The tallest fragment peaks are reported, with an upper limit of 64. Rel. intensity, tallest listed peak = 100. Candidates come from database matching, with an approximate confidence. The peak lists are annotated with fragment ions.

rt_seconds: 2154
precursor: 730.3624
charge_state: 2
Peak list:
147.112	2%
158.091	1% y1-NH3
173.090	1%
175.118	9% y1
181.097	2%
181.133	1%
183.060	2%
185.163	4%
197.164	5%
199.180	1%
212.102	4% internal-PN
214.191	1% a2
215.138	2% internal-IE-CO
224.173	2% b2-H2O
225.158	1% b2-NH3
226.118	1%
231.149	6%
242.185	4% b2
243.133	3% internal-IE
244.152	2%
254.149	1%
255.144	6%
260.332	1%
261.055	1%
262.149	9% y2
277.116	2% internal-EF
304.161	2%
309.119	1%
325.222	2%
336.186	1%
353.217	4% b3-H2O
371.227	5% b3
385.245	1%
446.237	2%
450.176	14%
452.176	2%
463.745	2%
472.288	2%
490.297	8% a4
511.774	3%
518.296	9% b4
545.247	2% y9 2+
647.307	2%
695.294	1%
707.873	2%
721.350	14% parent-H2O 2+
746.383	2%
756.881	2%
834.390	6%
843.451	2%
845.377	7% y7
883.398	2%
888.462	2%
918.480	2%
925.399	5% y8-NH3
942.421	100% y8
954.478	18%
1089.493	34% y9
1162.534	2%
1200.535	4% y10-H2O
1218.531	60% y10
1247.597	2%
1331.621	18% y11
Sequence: KIEFPNPNEESR
Assignment confidence: confident, 99%
Alternatives: nothing close
Theoretical neutral mass: 1458.7103 Da
Precursor error: -0.0 ppm
Explained intensity: 73%
Bond coverage: 7 of 11
Measured neutral mass: 1458.710 Da

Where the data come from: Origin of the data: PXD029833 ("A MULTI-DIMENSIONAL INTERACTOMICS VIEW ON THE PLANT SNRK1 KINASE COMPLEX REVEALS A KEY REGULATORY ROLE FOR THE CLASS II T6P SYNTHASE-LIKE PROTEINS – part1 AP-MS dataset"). This one is from Arabidopsis thaliana. The proteins underwent trypsin digestion.